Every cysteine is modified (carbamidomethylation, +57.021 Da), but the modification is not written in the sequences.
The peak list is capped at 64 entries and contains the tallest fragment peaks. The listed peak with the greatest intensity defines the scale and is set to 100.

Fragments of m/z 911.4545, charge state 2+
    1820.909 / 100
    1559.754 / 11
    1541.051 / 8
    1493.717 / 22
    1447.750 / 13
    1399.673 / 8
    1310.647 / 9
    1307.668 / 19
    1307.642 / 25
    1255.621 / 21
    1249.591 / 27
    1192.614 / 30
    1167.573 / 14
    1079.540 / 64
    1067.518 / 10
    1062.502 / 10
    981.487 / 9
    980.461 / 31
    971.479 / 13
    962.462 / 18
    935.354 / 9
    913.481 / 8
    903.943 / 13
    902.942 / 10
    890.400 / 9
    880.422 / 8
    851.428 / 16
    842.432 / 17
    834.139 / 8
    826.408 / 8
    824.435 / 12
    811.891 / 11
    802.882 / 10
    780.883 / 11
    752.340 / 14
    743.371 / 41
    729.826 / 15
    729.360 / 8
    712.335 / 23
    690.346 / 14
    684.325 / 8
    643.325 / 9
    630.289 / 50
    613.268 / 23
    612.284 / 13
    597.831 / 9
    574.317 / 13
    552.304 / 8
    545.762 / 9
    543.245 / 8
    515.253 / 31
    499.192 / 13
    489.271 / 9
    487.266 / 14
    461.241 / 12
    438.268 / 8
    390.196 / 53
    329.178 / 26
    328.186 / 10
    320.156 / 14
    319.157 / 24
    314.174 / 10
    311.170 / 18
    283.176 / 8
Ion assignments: 319.157 -> y3 +DGK, 390.196 -> y4 +A, 461.241 -> y5 +A, 574.317 -> y6 +L, 851.428 -> y8 +NY, 980.461 -> y9 +E, 1079.540 -> y10 +V, 1192.614 -> y11 +L, 1307.642 -> y12 +D, 1493.717 -> y13 +W, 329.178 -> b3 +LSQ, 515.253 -> b4 +W, 630.289 -> b5 +D, 743.371 -> b6 +L, 842.432 -> b7 +V, 971.479 -> b8 +E, 962.462 -> y9-H2O, 1062.502 -> y10-NH3, 802.882 -> y14-NH3++, 311.170 -> b3-H2O, 612.284 -> b5-H2O, 613.268 -> b5-NH3, 824.435 -> b7-H2O, 1067.518 -> b9-H2O, 487.266 -> a4, 902.942 -> p-NH3++, 328.186 -> int DLV
Proposed peptides: {"LSQWDLVENYLAADGK": "99%"}
Modifications: none
Chemical formula: C82H124N20O27
Calculated mass: 1820.8945 Da
Error: -0.0 ppm
Bonds covered: 10 of 15
Protein match: Serine/threonine-protein kinase ATR (ATR, Q13535)
Location: 1781-1796
Species: Homo sapiens
Measured neutral mass: 1820.894 Da
Order taken from the database: L1-Q3, N9-Y10, D14-K16

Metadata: Source species: Homo sapiens. Protease: trypsin.